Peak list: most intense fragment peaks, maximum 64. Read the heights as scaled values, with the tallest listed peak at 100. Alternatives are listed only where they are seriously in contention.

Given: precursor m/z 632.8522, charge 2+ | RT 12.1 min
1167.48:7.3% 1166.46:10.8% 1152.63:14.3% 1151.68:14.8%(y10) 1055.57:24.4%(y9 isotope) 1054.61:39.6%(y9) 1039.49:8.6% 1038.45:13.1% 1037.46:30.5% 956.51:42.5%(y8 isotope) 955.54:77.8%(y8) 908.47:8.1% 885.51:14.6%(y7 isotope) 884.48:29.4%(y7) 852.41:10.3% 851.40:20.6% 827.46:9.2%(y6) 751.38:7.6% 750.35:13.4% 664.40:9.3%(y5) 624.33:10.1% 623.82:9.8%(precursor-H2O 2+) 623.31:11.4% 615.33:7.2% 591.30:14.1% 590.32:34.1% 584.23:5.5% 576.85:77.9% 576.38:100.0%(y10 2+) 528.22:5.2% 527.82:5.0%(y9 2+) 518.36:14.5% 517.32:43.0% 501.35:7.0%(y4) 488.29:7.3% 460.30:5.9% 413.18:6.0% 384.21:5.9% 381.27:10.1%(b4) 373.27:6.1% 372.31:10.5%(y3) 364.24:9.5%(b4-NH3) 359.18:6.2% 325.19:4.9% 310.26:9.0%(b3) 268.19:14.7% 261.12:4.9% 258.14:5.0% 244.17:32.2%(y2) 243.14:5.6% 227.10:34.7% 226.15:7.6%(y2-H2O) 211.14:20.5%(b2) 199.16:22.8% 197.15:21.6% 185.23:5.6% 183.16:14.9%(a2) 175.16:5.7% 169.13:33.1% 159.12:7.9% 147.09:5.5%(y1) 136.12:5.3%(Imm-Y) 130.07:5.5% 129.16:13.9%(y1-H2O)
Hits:
  IPVAGYYEKPK (confidence 0.99)
Calculated monoisotopic mass: 1263.6863 Da; Matched intensity: 48%; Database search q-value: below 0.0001; Protein match: Vitamin B12-dependent ribonucleotide reductase (Nmar_1627, A9A645); Protein positions: 606-616; Observed mass: 1263.690 Da

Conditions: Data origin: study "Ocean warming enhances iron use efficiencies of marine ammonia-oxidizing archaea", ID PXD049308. The biological material was derived from Nitrosopumilus maritimus SCM1. Conditions of this sample: strain: SCM1; material: whole cells; medium: trace metal clean medium with 1 mM ammonia. Enzyme used for proteolysis: trypsin. Tandem mass spectra were obtained on Orbitrap Fusion. MS2 resolution: low (0.5 m/z tolerance).